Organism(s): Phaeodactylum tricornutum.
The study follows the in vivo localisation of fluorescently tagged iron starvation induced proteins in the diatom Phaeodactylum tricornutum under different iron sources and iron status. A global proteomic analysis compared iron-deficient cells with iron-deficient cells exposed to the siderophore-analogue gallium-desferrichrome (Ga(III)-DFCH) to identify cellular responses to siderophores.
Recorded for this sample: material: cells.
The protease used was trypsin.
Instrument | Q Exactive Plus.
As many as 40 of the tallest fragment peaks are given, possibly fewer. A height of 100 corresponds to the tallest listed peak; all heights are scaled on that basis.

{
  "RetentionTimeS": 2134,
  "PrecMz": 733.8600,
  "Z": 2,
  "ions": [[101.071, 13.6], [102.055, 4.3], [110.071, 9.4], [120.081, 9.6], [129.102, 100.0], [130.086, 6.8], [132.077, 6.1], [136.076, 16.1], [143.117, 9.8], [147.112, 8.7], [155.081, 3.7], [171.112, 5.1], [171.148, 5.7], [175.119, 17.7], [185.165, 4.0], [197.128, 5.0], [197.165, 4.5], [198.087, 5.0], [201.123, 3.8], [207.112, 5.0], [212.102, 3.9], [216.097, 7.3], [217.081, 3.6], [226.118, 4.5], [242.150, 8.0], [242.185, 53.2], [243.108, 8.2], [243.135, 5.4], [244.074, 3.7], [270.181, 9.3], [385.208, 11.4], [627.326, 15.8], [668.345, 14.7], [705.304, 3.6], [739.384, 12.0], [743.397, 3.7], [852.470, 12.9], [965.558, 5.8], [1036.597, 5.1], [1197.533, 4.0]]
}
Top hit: (cam)-VLDYNKNTDSQL
Posterior probability: 0.40
Other contenders: -
Observed mass: 1465.705 Da
Annotated peaks: immonium Q = 101.071 | a1 = 129.102 | immonium Y = 136.076 | internal-NT-18 = 198.087 | internal-NT = 216.097 | internal-TD = 217.081 | y2-18 = 242.150 | a2 = 242.185 | y2-17 = 243.135 | b2 = 270.181 | b3 = 385.208 | y10 = 1197.533